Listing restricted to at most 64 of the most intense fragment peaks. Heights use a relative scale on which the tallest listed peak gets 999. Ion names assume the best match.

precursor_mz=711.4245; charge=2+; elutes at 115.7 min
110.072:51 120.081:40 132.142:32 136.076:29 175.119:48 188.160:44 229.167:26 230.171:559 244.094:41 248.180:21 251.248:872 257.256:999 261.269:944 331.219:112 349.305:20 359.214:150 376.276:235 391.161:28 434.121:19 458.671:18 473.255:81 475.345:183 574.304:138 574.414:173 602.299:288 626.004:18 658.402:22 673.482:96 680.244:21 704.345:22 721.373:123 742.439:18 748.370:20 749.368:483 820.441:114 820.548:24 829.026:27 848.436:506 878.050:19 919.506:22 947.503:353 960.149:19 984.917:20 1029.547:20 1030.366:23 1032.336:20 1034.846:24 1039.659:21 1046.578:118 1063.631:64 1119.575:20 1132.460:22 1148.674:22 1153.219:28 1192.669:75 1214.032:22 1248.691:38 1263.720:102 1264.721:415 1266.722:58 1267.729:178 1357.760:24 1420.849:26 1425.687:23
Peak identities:
mz,ion
376.276,y1
475.345,y2
574.414,y3
673.482,y4
820.548,y5
1063.631,y7
359.214,b1
473.255,b2
602.299,b3
749.368,b4
848.436,b5
947.503,b6
1046.578,b7
1029.547,b7-NH3
331.219,a1
574.304,a3
721.373,a4
820.441,a5
919.506,a6
391.161,int NEF
120.081,F immonium
230.171,intact tag
Likeliest peptide: (+229.16)-ENEFVVVK(+229.16) 99%
Mods: a TMT 6/10/11-plex tag on the N-terminus and a TMT 6/10/11-plex tag on K8
Chemical formula: C60[13C]8H110N12[15N]2O18
Error: +0.9 ppm
Explained intensity: 46%
Bond coverage: 7 of 7
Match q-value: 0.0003
Protein match: Kindlin 2 (MGAL_10B024058, A0A8B6HSW4)
Protein's organism: Mytilus galloprovincialis
Residues whose order the peaks leave open: none

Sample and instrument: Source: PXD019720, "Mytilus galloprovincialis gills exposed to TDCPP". Source species: Mytilus galloprovincialis. Sample details: run type: fraction series; material: gills; mixed conditions: control, solvent control (acetone) and TDCPP 10 µg/L at 7 and 28 days; extract: high pH reversed-phase peptide fraction; fraction: fraction 4. Protein digestion was performed with trypsin. Data were collected on LTQ Orbitrap Elite.